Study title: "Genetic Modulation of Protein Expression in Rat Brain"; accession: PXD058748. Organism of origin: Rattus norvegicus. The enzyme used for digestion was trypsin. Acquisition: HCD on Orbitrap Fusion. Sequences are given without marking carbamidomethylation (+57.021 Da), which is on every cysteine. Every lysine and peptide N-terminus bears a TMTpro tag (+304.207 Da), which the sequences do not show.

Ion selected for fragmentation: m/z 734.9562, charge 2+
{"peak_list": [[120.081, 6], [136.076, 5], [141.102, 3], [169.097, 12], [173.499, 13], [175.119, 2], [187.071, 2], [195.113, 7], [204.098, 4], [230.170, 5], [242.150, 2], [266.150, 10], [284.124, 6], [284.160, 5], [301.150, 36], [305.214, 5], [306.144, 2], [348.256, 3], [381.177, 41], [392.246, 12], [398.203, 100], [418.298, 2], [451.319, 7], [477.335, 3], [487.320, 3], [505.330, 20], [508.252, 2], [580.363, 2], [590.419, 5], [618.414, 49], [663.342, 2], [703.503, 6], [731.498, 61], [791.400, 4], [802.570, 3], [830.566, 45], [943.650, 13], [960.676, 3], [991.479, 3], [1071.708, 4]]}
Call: SLLLVLQPPAN
Confidence in the match: 99%
Mods: only the fixed ones
Formula: C62[13C]7H118N14[15N]2O18
Calculated monoisotopic mass: 1467.8986 Da
Precursor error: -0.5 ppm
Matched intensity: 87%
Bond coverage: 9 of 10
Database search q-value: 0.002
From protein: Alpha-mannosidase 2C1 (Man2c1, P21139)
Location: 1030-1040
Organism: Rattus norvegicus
Interpreted peaks: 398.203: y4; 731.498: b4; 618.414: b3; 830.566: b5; 381.177: y4-NH3; 301.150: y3; 505.330: b2; 943.650: b6; 169.097: PA internal; 392.246: b1; 266.150: PPA internal; 195.113: PP internal; 284.124: y3-NH3; 703.503: a4; 305.214: cleaved tag; 590.419: a3; 204.098: y2; 1071.708: b7; 477.335: a2; 141.102: PA-CO internal; 802.570: a5; 487.320: b2-H2O; 187.071: y2-NH3; 242.150: LQ internal